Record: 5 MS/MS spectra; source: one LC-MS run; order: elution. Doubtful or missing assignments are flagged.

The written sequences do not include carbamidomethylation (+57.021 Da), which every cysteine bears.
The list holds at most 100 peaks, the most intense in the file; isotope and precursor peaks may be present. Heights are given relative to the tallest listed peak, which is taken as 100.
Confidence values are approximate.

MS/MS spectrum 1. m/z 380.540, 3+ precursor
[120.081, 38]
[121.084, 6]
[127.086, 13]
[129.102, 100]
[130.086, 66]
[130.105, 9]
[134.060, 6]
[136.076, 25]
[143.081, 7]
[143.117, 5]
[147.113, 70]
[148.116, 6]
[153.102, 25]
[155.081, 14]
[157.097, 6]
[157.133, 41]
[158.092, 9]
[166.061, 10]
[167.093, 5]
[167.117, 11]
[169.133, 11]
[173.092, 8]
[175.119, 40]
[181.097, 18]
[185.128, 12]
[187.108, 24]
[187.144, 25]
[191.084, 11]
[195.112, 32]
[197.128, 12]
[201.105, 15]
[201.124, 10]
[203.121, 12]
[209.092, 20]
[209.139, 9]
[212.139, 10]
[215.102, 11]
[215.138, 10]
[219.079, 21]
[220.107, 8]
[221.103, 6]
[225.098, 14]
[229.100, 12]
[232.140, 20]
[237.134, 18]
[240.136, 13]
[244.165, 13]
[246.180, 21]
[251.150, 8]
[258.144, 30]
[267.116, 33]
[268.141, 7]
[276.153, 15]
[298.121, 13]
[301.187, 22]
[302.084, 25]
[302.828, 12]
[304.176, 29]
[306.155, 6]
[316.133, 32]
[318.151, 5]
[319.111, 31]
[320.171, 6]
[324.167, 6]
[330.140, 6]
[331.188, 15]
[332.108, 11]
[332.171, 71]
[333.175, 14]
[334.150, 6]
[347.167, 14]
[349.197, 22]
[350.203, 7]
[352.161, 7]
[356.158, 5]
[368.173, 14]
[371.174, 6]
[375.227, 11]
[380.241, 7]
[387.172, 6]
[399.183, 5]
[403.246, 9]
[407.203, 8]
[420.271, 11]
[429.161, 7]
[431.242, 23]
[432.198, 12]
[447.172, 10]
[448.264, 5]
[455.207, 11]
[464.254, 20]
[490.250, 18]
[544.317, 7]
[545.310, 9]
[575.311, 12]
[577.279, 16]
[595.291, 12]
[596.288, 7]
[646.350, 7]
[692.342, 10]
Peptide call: unidentified

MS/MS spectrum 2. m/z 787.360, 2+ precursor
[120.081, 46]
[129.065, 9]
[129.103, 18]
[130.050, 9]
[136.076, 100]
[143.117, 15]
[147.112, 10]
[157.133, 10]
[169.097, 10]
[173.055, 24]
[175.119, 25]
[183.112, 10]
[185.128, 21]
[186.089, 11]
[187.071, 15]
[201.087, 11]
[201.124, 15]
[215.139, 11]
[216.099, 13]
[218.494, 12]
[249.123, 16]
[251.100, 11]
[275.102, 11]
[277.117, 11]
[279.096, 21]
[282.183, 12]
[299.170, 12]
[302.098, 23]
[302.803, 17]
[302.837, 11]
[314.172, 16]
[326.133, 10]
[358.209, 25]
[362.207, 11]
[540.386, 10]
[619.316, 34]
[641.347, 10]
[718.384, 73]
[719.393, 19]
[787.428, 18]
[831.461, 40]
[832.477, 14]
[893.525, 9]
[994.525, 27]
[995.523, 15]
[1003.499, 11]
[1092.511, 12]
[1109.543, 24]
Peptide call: not identified

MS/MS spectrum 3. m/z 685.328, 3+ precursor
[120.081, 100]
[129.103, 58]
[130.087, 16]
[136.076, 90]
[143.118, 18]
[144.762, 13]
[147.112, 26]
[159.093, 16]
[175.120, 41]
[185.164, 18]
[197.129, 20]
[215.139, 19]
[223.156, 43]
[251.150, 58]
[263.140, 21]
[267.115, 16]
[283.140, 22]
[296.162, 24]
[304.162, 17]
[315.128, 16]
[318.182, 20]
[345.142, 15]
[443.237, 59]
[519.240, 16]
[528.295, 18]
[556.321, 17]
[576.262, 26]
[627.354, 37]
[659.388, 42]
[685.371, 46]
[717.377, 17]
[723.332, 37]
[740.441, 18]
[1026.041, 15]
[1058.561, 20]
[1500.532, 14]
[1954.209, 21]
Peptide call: HLPPTLM[+15.9949]AQYYFGGAEDK (strong, 90%)
Theoretical neutral mass: 2052.9615 Da; Protein match: Outer membrane protein W (ompW, B4EWI0); Protein positions: 97-114; Taxon: Proteus mirabilis; Residues whose order the peaks leave open: H1-L2, P3-L6, M7-Y11, G14-D17
Fragment assignments: F immonium 120.08, y1-H2O 129.10, y1-NH3 130.09, Y immonium 136.08, y1 147.11, TL-H2O internal 197.13, TL internal 215.14, a2 223.16, b2 251.15, PPT internal 296.16, GGAE internal 315.13, y5 519.24, b5-H2O 528.30, y6 576.26, b6 659.39, y7 723.33

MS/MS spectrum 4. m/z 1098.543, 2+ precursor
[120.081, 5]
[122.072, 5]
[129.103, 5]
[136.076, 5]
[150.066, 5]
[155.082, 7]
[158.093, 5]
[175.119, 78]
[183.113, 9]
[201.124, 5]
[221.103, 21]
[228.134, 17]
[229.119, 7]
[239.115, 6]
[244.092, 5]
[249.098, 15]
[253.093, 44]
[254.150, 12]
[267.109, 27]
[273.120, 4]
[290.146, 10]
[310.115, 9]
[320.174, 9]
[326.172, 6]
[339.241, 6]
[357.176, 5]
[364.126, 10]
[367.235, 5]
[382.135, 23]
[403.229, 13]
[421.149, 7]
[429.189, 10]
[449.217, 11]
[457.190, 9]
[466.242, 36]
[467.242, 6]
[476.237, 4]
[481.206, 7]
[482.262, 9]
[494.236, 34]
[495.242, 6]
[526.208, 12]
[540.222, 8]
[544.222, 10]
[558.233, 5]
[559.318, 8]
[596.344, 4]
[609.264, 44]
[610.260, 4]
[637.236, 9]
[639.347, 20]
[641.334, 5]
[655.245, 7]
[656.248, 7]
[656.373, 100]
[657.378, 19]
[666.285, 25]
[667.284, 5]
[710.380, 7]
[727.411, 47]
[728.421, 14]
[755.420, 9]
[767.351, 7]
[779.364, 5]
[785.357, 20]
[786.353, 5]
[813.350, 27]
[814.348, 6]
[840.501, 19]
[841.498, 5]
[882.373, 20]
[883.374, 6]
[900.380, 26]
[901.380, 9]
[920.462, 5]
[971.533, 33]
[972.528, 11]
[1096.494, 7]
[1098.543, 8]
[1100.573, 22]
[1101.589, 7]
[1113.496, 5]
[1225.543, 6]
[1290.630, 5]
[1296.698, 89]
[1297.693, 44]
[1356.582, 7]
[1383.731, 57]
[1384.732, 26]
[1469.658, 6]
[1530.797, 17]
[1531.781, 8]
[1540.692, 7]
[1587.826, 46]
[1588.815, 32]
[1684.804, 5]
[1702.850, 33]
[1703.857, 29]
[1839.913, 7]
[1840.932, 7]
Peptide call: GAVEHDGFSPVEMIAPGVIDR (very strong, 99%)
Theoretical neutral mass: 2195.0681 Da; Protein match: ATP synthase subunit alpha (atpA, B4F0E5); Protein positions: 119-139; Taxon: Proteus mirabilis; Residues whose order the peaks leave open: G1-V3, P10-V11, G17-V18
Fragment assignments: F immonium 120.08, PG internal 155.08, y1-NH3 158.09, y1 175.12, VE-CO internal 201.12, b3 228.13, VE internal 229.12, EH-CO internal 239.12, EH-H2O internal 249.10, HD internal 253.09, PGV internal 254.15, EH internal 267.11, y2-NH3 273.12, y2 290.15, HDG internal 310.12, PVE internal 326.17, b4 357.18, EHD-H2O internal 364.13, PGVI internal 367.24, EHD internal 382.14, y3 403.23, a5 466.24, a5 M+1 467.24, VEHD internal 481.21, PGVID internal 482.26, b5 494.24, b5 M+1 495.24, y5 559.32, b6 609.26, y6-NH3 639.35, PVEMIA internal 641.33, y6 656.37, y6 M+1 657.38, b7 666.29, b7 M+1 667.28, y7-NH3 710.38, y7 727.41, a8 785.36, a8 M+1 786.35, b8 813.35, b8 M+1 814.35, y8 840.50, y8 M+1 841.50, b9-H2O 882.37, b9-H2O M+1 883.37, b9 900.38, b9 M+1 901.38, y17++ 920.46, y9 971.53, b11 1096.49, precursor++ 1098.54, y10 1100.57, b12 1225.54, y12 1296.70, y12 M+1 1297.69, b13 1356.58, y13 1383.73, y13 M+1 1384.73, b14 1469.66, y14 1530.80, b15 1540.69, y15 1587.83, y16 1702.85, y16 M+1 1703.86, y17 1839.91, y17 M+1 1840.93

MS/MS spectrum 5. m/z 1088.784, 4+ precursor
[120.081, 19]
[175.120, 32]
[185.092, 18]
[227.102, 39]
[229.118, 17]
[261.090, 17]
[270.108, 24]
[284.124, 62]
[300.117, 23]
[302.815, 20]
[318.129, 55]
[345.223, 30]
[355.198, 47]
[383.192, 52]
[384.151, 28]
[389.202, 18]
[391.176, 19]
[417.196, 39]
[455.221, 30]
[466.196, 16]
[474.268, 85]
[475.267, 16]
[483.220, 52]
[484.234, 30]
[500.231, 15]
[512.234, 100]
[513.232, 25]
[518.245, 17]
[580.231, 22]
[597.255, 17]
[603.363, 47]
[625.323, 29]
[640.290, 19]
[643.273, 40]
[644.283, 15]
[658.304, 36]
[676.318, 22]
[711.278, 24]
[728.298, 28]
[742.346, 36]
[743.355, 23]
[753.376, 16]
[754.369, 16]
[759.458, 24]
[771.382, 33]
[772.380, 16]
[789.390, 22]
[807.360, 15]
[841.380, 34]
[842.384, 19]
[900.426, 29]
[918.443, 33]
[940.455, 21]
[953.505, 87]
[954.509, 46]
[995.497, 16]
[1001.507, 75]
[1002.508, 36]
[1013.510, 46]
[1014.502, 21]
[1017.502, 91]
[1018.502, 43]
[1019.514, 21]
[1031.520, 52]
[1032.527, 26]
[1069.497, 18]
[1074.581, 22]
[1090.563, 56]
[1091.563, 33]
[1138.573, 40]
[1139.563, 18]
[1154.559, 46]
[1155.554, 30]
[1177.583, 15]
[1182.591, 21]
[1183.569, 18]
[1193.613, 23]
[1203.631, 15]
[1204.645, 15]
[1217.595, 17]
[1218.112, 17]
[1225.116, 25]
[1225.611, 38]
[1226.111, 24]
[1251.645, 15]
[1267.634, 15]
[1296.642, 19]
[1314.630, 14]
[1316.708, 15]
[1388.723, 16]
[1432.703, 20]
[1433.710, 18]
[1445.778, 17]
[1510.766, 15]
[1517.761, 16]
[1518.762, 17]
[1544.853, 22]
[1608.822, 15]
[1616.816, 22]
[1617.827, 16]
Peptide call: TTDVTGTIELPEGVEMVMPGDNVNMIVELIHPIAM[+15.9949]DEGLR (strong, 85%); alternatively something else (very weak, 15%)
Theoretical neutral mass: 4351.1096 Da; Protein match: Elongation factor Tu (tufB, B4F1I0); Protein positions: 335-374; Taxon: Proteus mirabilis; Residues whose order the peaks leave open: T1-D3, G6-T7, P11-G13, V14-M18, P19-D21, N22-I26, V27-L29, P32-I33, A34-D36, G38-L39
Fragment assignments: y1 175.12, b2-H2O 185.09, PGD internal 270.11, PEG internal 284.12, b3-H2O 300.12, b3 318.13, y3 345.22, PEGV internal 383.19, PGDN internal 384.15, a4 389.20, b4 417.20, y4 474.27, y4 M+1 475.27, PGDNV internal 483.22, b5-H2O 500.23, PEGVE internal 512.23, b5 518.25, y11-H2O++ 625.32, PEGVEM internal 643.27, PEGVEM internal M+1 644.28, b7-H2O 658.30, b7 676.32, b8-H2O 771.38, b8-H2O M+1 772.38, b8 789.39, y7 807.36, b9-H2O 900.43, b9 918.44, y9-CH4SO 953.51, y9-CH4SO M+1 954.51, y27+++ 1013.51, y9 1017.50, y9 M+1 1018.50, y9 M+2 1019.51, b10 1031.52, b10 M+1 1032.53, y19++ 1090.56, y10 1154.56, y10 M+1 1155.55, y22++ 1225.12, y22++ M+1 1225.61, y22++ M+2 1226.11, y11 1267.63, b13-H2O 1296.64, b13 1314.63, y13-CH4SO 1445.78, y27-H2O++ 1510.77, y14 1608.82

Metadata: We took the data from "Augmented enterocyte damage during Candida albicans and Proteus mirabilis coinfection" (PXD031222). The study's record names Candida albicans and Proteus mirabilis HI4320. Recorded for this sample: strain: HI4320; medium: KBM cell culture medium; treatment: none (unconditioned medium); time: 5 h. The proteins had been digested by trypsin. The mass spectrometer used for acquisition was Q Exactive HF.